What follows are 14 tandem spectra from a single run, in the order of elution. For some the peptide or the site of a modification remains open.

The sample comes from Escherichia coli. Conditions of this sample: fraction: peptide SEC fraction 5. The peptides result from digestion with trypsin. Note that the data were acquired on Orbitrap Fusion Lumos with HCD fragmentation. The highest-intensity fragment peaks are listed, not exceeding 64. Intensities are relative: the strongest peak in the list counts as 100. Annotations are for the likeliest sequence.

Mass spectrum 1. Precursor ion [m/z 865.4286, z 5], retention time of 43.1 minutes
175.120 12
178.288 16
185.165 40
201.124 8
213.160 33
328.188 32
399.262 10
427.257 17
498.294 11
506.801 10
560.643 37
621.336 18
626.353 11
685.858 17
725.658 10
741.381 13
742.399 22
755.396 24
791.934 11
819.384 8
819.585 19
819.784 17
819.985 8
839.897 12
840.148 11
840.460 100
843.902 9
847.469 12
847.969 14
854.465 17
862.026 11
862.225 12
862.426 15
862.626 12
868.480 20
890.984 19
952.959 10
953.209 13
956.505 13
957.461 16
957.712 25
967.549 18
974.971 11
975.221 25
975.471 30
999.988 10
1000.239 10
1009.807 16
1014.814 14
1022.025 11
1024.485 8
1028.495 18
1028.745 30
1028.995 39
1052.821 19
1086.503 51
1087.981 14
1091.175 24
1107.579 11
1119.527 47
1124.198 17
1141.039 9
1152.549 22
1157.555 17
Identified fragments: no ion series assigned
Call: no peptide assigned

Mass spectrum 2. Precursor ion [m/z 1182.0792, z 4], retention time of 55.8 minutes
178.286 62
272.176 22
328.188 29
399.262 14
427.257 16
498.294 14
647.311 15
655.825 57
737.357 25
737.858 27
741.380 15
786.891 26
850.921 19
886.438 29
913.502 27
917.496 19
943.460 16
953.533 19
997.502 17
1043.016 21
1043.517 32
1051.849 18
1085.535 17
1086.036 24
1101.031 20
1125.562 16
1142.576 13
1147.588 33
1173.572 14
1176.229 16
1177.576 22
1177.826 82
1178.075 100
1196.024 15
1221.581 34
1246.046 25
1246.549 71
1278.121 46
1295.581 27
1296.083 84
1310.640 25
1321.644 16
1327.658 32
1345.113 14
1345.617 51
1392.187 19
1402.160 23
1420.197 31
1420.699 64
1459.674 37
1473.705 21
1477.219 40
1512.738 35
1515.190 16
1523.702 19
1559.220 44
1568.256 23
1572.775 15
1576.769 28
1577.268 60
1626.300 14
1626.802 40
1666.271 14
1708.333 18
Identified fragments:
917.496	y8
1147.588	y10
1043.016	y17^2
1221.581	y20^2
1278.121	y21^2
1327.658	y22^2
1420.197	y24^2
1477.219	y25^2
1512.738	y26^2
1576.769	y27^2
1626.300	y28^2
997.502	b8
1125.562	b9
1310.640	b11
655.825	b11^2
1473.705	b12
737.357	b12^2
1572.775	b13
786.891	b13^2
850.921	b14^2
886.438	b15^2
943.460	b16^2
1085.535	b19^2
1568.256	y27-17^2
647.311	b11-17^2
272.176	a2
1177.576	p-17^4
737.858	b12^2 isotope
1043.517	y17^2 isotope
1086.036	b19^2 isotope
1177.826	p-17^4 isotope
1178.075	p-17^4 2nd isotope
1420.699	y24^2 isotope
1577.268	y27^2 isotope
1626.802	y28^2 isotope
Call: WLDEKDPLQNAYVQANGQVINQDPYHYYTITESAEQELIK as its M+1 isotope [good, 90%]
PTMs: none

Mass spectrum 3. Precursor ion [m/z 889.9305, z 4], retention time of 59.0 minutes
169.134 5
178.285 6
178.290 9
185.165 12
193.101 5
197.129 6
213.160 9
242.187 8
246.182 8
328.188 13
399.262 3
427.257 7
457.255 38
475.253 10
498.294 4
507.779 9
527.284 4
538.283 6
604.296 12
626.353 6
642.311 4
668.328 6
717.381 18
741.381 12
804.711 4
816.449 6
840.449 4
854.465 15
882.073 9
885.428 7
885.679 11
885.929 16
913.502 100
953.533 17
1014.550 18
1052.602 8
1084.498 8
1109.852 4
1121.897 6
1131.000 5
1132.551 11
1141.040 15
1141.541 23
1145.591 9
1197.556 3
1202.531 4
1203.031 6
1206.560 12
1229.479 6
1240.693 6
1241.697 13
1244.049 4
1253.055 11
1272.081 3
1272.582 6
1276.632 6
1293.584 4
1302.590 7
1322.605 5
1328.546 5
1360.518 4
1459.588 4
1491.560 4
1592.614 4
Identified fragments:
246.182	y2
475.253	y5
604.296	y6
717.381	y7
816.449	y8
913.502	y9
457.255	y9^2
1014.550	y10
507.779	y10^2
1145.591	y11
1276.632	y12
1131.000	y21^2
1202.531	y22^2
1253.055	y23^2
1302.590	y24^2
213.160	b2
328.188	b3
427.257	b4
498.294	b5
626.353	b6
741.381	b7
854.465	b8
953.533	b9
1052.602	b10
1084.498	b20^2
1141.040	b21^2
1206.560	b22^2
1272.081	b23^2
1322.605	b24^2
1244.049	y23-18^2
1293.584	y24-18^2
1197.556	b22-18^2
185.165	a2
399.262	a4
885.428	p-18^4
885.679	p-17^4
169.134	int(PV-28)
197.129	int(PV)
885.929	p-17^4 isotope
1141.541	b21^2 isotope
1203.031	y22^2 isotope
1272.582	b23^2 isotope
Call: LVDVAQDLVVTE[+14.0157]DDC[+57.0215]GTHEGIMMTPVIEGGDVK [fair, 75%]; or LVDVAQDLVVTEDDC[+57.0215]GTHE[+14.0157]GIMMTPVIEGGDVK [speculative, 5%]
These differ only in where the modification sits.

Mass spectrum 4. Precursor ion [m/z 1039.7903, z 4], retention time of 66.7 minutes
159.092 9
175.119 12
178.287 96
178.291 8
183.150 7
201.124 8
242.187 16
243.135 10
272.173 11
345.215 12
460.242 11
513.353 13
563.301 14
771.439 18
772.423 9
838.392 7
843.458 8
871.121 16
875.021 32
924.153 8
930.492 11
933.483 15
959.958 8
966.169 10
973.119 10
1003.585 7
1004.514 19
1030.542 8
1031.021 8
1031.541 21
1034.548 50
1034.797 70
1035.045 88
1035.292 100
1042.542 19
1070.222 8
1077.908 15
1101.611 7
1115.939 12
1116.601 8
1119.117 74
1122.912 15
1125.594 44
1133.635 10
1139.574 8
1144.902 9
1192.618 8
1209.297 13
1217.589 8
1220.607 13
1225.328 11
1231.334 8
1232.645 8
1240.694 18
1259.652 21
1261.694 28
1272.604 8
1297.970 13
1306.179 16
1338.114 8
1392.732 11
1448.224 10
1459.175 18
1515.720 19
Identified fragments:
345.215	y3
460.242	y4
772.423	y7
843.458	y8
930.492	y9
1031.541	y10
1259.652	y12
1306.179	b23^2
871.121	b23^3
966.169	b25^3
1004.514	b26^3
1232.645	b33^3
1035.045	p-18^4
1035.292	p-17^4
159.092	imm(W)
Call: NIILAAHTTHDHIVHFYQLSALDWVDITSALQADPTK as its M+1 isotope [fair, 70%]; or N[+0.9840]IILAAHTTHDHIVHFYQLSALDWVDITSALQADPTK [speculative, 15%]

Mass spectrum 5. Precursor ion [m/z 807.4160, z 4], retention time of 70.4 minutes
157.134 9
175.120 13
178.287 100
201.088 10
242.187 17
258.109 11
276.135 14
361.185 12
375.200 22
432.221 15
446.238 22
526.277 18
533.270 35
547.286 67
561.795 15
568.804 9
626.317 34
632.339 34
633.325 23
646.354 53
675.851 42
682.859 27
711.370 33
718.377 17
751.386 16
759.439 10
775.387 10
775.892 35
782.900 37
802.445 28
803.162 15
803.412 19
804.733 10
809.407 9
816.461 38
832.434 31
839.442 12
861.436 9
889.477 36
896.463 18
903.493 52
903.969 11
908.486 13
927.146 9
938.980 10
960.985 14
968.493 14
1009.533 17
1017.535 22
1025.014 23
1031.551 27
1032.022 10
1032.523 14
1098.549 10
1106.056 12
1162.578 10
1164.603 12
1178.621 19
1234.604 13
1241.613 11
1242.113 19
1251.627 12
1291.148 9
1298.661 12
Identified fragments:
175.120	y1
375.200	y3
446.238	y4
547.286	y5
646.354	y6
759.439	y7
816.461	y8
903.493	y9
1031.551	y10
1178.621	y11
938.980	y17^2
908.486	b8
526.277	b9^2
561.795	b10^2
1251.627	b11
626.317	b11^2
675.851	b12^2
711.370	b13^2
775.892	b14^2
832.434	b15^2
896.463	b16^2
960.985	b17^2
1025.014	b18^2
1098.549	b19^2
1162.578	b20^2
775.387	b20^3
1234.604	b22^2
1291.148	b23^2
803.162	p-17^4
201.088	int(EA)
258.109	int(QE)
276.135	int(QF)
803.412	p-17^4 isotope
Call: KHEIISEAE[+14.0157]AEVAEIQEQFQSGLVTAGE[+14.0157]R [fair, 65%]; or KHE[+14.0157]IISEAEAEVAEIQEQFQSGLVTAGE[+14.0157]R [speculative, 10%]; or KHEIISE[+14.0157]AEAEVAEIQEQFQSGLVTAGE[+14.0157]R [speculative, 10%]
These differ only in where the modification sits.

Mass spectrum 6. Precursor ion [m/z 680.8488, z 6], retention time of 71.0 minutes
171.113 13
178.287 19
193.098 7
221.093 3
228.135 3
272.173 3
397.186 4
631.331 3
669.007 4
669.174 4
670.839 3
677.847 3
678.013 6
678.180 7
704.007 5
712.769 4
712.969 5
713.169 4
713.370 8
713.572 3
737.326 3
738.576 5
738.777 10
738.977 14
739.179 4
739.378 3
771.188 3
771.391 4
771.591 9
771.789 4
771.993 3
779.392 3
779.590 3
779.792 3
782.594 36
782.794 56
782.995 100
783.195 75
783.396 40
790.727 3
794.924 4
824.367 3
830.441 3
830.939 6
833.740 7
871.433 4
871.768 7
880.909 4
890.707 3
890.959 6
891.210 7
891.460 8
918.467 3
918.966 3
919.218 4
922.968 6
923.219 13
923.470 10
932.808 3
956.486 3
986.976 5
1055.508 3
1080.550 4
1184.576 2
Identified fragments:
397.186	y6^2
737.326	y12^2
986.976	y17^2
1055.508	y18^2
704.007	y18^3
790.727	y20^3
833.740	y21^3
871.433	y22^3
932.808	y24^3
956.486	y25^3
171.113	b2
228.135	b3
677.847	b14^2
871.768	y22^3 isotope
Call: AVGYEGNAHVTIAALIEFIHTATLLHDDVVDESDMRR as its M+1 isotope [good, 90%]
PTMs: none

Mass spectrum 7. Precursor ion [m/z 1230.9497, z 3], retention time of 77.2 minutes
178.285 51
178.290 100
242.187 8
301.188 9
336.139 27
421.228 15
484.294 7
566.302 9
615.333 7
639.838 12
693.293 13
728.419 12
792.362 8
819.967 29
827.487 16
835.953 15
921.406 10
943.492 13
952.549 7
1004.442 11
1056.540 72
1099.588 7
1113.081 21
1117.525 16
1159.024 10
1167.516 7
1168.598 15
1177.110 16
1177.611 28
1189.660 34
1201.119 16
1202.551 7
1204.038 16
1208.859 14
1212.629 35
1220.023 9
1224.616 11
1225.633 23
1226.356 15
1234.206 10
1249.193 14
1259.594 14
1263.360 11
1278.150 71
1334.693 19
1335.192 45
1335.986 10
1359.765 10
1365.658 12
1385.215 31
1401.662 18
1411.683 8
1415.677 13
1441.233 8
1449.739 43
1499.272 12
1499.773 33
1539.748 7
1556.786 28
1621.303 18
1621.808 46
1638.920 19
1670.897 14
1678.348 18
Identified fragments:
566.302	y10^2
639.838	y11^2
943.492	y17^2
1056.540	y19^2
1113.081	y20^2
1177.110	y21^2
1212.629	y22^2
1278.150	y23^2
1334.693	y24^2
1385.215	y25^2
1449.739	y26^2
1499.272	y27^2
1556.786	y28^2
1621.303	y29^2
336.139	b3
693.293	b6
792.362	b7
921.406	b8
1168.598	y21-17^2
1441.233	y26-17^2
1004.442	b9-18
1117.525	b10-18
1224.616	p-18^3
1177.611	y21^2 isotope
1335.192	y24^2 isotope
1499.773	y27^2 isotope
1621.808	y29^2 isotope
Call: MGFIEDVETIMAQIPEGHQTALFSATMPEAIRR as its M+1 isotope [good, 90%]
PTMs: none

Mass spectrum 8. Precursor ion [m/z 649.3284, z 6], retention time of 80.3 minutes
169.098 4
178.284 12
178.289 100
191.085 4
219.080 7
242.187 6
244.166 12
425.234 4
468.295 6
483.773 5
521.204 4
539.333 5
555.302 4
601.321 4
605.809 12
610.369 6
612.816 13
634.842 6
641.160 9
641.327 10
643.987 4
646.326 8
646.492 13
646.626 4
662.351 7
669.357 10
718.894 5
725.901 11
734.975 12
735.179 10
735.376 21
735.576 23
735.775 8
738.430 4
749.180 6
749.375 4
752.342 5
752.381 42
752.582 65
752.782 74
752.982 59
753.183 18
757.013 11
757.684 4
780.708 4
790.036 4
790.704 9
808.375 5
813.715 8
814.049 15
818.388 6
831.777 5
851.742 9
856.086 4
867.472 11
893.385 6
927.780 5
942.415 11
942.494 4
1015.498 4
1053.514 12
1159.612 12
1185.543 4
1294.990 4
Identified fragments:
468.295	y4
539.333	y5
610.369	y6
738.430	y7
867.472	y8
483.773	y9^2
555.302	y10^2
612.816	y11^2
669.357	y12^2
725.901	y13^2
219.080	b2
1185.543	b20^2
790.704	b20^3
242.187	y2-18
425.234	y8-18^2
191.085	a2
646.326	p-18^6
646.492	p-17^6
Call: MSM[+15.9949]GHEVVGHWFNEEVKENLALLDE[+14.0157]VEQAAHALK [speculative, 25%]

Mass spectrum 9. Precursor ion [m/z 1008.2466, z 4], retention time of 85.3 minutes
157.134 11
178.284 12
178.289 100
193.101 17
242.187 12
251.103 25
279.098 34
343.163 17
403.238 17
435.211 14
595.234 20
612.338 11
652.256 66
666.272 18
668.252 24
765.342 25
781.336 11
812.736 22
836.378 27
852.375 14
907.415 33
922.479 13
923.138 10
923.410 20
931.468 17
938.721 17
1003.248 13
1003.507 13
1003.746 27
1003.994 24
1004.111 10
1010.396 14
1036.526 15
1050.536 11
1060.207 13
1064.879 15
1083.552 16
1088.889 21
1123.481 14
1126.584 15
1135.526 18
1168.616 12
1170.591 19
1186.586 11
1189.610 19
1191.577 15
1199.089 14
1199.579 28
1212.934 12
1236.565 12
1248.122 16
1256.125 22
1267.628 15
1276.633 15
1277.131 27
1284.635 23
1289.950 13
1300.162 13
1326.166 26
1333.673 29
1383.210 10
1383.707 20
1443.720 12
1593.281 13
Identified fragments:
595.234	y4
652.256	y5
765.342	y6
836.378	y7
907.415	y8
1135.526	y10
1199.579	b21^2
1256.125	b22^2
1284.635	b23^2
1383.707	b25^2
1088.889	b30^3
1126.584	b31^3
1443.720	y13-18
1003.507	p-18^4
1003.746	p-17^4
343.163	int(VQD)
1003.994	p-17^4 isotope
Call: ELEAAMRDDTILVSIM[+15.9949]HVNNEIGVVQDIAAIGEMC[+57.0215]R as its M+1 isotope [tentative, 55%]; or ELEAAM[+15.9949]RDDTILVSIMHVNNEIGVVQDIAAIGEMC[+57.0215]R as its M+1 isotope [speculative, 30%]
These differ only in where the modification sits.

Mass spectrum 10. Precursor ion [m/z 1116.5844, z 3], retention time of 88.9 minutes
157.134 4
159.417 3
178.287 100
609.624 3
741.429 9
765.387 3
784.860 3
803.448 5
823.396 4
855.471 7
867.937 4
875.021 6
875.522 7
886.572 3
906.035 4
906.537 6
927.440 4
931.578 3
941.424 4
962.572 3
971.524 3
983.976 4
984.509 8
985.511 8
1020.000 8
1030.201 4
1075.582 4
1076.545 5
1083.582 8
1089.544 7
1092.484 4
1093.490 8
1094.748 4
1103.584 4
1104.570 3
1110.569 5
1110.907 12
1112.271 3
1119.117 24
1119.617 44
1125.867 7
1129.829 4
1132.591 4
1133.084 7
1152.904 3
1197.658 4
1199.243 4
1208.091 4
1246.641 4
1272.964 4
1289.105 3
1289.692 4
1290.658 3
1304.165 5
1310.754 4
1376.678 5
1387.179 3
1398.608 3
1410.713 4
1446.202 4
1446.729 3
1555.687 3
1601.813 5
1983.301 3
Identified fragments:
741.429	y6
855.471	y7
984.509	y8
1083.582	y9
941.424	b8
1555.687	b14
1020.000	b19^2
1076.545	b20^2
1133.084	b21^2
1304.165	b24^2
1110.569	p-18^3
1110.907	p-17^3
985.511	y8 isotope
Call: VHFQQADDDN[+0.9840]DVAVSLVIALIVENPQQQLK [tentative, 45%]

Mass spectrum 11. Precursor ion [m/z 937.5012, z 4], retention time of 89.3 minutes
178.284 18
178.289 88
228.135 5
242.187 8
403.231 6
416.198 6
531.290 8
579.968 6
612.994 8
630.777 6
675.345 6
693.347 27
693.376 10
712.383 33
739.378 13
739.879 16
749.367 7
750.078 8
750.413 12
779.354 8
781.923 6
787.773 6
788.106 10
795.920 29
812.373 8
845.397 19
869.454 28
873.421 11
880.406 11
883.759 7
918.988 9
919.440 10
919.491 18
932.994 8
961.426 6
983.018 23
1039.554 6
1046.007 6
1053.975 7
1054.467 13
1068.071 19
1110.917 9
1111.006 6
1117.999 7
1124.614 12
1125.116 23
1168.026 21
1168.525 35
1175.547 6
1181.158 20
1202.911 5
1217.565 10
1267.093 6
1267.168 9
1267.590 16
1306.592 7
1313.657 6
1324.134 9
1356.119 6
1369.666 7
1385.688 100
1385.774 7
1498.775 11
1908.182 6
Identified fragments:
403.231	y3
531.290	y5
1385.688	y12
693.347	y12^2
1498.775	y13
675.345	b12^2
739.378	b14^2
795.920	b15^2
869.454	b16^2
579.968	b16^3
918.988	b17^2
612.994	b17^3
983.018	b18^2
1039.554	b19^2
693.376	b19^3
1068.071	b20^2
712.383	b20^3
1124.614	b21^2
750.078	b21^3
1181.158	b22^2
787.773	b22^3
932.994	p-17^4
228.135	int(NI)
739.879	b14^2 isotope
750.413	b21^3 isotope
788.106	b22^3 isotope
919.491	b17^2 isotope
1125.116	b21^2 isotope
Call: DRVSGDIHNIELAGIFVQIGLLPNTNWLEGAVER as its M+1 isotope [good, 90%]
PTMs: none

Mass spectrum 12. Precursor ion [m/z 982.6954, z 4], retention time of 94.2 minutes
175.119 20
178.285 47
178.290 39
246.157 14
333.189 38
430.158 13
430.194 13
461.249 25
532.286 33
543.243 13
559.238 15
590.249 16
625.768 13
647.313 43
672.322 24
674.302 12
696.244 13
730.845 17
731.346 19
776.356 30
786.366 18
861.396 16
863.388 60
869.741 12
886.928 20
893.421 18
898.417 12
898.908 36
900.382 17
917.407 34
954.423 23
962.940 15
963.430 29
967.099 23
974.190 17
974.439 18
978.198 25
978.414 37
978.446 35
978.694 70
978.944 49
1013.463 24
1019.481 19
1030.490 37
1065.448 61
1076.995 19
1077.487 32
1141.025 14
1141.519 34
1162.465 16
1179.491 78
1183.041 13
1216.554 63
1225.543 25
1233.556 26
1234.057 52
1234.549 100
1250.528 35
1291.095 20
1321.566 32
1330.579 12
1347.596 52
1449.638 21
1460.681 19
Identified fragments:
175.119	y1
246.157	y2
333.189	y3
461.249	y4
532.286	y5
647.313	y6
776.356	y7
863.388	y8
978.414	y9
1065.448	y10
1179.491	y11
590.249	y11^2
1250.528	y12
625.768	y12^2
1321.566	y13
1449.638	y14
886.928	y17^2
963.430	y18^2
1077.487	y20^2
1141.519	y21^2
1234.549	y23^2
1291.095	y24^2
430.194	b4
559.238	b5
672.322	b6
786.366	b7
917.407	b8
1030.490	b9
1216.554	b11
1347.596	b12
1460.681	b13
1162.465	y11-17
954.423	y18-18^2
1225.543	y23-18^2
900.382	b8-17
1013.463	b9-17
1330.579	b12-17
978.198	p-18^4
978.446	p-17^4
430.158	int(GEQD)
978.694	p-17^4 isotope
978.944	p-17^4 2nd isotope
Call: LSNDELNMLGEMIGEQDIEPLLQAANSDSEDAQSAR, carrying an aluminium ion in place of three protons (+23.958 Da) at an undetermined site [good, 90%]

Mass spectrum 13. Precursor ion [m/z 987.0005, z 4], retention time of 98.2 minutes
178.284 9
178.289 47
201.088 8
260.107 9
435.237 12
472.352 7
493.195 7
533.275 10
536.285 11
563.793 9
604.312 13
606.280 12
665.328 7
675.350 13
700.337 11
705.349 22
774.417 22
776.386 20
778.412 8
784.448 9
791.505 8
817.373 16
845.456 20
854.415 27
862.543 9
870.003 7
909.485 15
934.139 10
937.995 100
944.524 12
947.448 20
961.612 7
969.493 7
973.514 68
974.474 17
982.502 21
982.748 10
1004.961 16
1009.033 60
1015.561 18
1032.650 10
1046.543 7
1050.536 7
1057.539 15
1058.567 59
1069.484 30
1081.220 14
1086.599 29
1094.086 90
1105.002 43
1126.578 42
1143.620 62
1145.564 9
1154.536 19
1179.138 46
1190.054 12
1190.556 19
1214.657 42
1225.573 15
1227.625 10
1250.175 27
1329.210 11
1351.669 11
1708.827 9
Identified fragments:
817.373	y7
1126.578	y10
563.793	y10^2
1227.625	y11
201.088	b2
Call: EALEAC[+57.0215]SVDLVALRQELEAFIEQTTPVLPASEEER as its M+2 isotope [tentative, 55%]

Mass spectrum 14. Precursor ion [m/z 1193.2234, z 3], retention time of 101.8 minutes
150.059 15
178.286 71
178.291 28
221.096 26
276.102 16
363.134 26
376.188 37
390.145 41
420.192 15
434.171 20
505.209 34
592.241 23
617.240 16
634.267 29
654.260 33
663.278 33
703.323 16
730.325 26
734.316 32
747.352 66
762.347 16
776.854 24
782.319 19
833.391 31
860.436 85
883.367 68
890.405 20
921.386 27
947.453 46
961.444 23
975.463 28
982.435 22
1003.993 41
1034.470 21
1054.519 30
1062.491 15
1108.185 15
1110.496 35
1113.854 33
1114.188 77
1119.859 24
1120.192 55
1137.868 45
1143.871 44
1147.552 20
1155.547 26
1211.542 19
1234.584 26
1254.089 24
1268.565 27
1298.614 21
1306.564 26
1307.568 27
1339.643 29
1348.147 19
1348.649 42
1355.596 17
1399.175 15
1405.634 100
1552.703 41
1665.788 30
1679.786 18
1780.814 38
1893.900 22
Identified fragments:
150.059	y1
221.096	y2
420.192	y4
654.260	y6
782.319	y7
883.367	y8
982.435	y9
1110.496	y11
1211.542	y12
1268.565	y13
1355.596	y14
276.102	b3
390.145	b4
634.267	b6
747.352	b7
860.436	b8
975.463	b9
1062.491	b10
1306.564	b12
1405.634	b13
1552.703	b14
1665.788	b15
1780.814	b16
1893.900	b17
1147.552	y12-64
617.240	b6-17
730.325	b7-17
363.134	int(QSM[+15.9949])
376.188	int(FID)
434.171	int(SM[+15.9949]QA)
1307.568	b12 isotope
Call: SGMNPFLLDSEDVFIDLLTDSGTGAVTQSM[+15.9949]QAAM [firm, 99%]
PTMs: oxidation on M30